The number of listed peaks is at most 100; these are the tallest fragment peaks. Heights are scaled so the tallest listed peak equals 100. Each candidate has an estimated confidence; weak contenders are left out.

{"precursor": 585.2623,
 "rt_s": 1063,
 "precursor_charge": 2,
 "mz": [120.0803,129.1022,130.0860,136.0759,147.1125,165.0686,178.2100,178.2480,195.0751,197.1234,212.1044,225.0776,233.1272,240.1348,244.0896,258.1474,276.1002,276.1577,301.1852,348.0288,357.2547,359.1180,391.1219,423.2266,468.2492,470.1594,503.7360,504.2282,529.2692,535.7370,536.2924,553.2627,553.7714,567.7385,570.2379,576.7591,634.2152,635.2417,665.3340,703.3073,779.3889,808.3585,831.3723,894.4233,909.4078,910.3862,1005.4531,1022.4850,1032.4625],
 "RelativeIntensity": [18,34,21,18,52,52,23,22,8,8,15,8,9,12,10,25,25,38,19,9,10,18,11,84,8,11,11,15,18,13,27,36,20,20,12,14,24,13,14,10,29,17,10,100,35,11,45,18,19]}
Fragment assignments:
y1+ +K 147.1125
y2+ +E 276.1577
y3+ +F 423.2266
y6+ +NEI 779.3889
y7+ +D 894.4233
y8+ +Q 1022.4850
b2+ +M[Oxidation]Q 276.1002
b3+ +D 391.1219
b5+ +NE 634.2152
y1-H2O+ 129.1022
y1-NH3+ 130.0860
y2-H2O+ 258.1474
y8-NH3+ 1005.4531
b2-CH4SO+ 212.1044
precursor-CH4SO++ 553.2627
int DNE 359.1180
F immonium 120.0803
Peptide call: M[Oxidation]QDNEIFEK
ID confidence: firm
Modified residues: oxidation on M1 | Molecular formula: C49H76N12O19S | Error: +2.6 ppm | Residues whose order the peaks leave open: N4-E5

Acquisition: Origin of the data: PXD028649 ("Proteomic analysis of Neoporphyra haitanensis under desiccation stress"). The sample was taken from Pyropia haitanensis. Sample conditions: material: thalli; treatment: hydrated (control). Peptides were generated by digestion with trypsin. Measured on Orbitrap Fusion Lumos (HCD).